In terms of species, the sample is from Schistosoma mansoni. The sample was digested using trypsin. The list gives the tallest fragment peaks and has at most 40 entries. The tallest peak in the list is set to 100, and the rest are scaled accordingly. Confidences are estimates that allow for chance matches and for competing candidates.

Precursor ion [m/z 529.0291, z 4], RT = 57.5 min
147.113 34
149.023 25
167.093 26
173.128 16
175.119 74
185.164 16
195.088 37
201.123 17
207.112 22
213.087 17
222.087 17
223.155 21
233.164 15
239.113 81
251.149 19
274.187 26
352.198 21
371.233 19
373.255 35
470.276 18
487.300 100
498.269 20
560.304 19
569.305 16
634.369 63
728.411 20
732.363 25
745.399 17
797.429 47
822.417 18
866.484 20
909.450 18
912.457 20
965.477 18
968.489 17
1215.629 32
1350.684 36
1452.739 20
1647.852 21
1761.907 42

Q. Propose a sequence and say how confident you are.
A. THLNQERPKPDYFNVVR - 0.99

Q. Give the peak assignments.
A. 175.119 = y1, 213.087 = int PD, 223.155 = int HL-CO, 239.113 = b2, 251.149 = int HL, 274.187 = y2, 352.198 = b3, 373.255 = y3, 470.276 = y4-NH3, 487.300 = y4, 560.304 = y9-H2O^2+, 569.305 = y9^2+, 634.369 = y5, 797.429 = y6, 912.457 = y7, 1647.852 = y13, 1761.907 = y14